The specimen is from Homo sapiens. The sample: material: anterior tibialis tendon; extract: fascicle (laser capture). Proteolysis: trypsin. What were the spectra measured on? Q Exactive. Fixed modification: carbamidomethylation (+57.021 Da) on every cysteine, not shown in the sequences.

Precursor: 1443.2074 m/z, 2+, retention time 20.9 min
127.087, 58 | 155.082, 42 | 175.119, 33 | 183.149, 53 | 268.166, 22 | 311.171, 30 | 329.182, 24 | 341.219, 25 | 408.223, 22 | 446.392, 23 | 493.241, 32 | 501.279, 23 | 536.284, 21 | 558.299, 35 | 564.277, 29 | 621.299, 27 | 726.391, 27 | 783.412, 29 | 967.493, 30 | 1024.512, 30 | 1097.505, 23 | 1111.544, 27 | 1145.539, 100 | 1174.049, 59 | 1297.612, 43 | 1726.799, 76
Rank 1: GLTGPIGP(+15.99)P(+15.99)GPAGAP(+15.99)GDKGESGPSGPAGPTGAR (doubtful, 20%); GLTGPIGPP(+15.99)GP(+15.99)AGAP(+15.99)GDKGESGPSGPAGPTGAR (doubtful, 20%); something unlisted (tentative, 60%)
Same sequence; the site is what is uncertain.
Measured neutral mass: 2884.400 Da
Assignments for the leading candidate:
mz,ion
1145.539,y26^2
1174.049,y27^2
127.087,GP-CO internal
1297.612,y15
155.082,GP internal
558.299,y6
175.119,y1
967.493,y11
1024.512,y12
311.171,b4-H2O
783.412,y9
726.391,y8
1111.544,y13
329.182,b4
501.279,y5
268.166,GPI internal
408.223,b5-H2O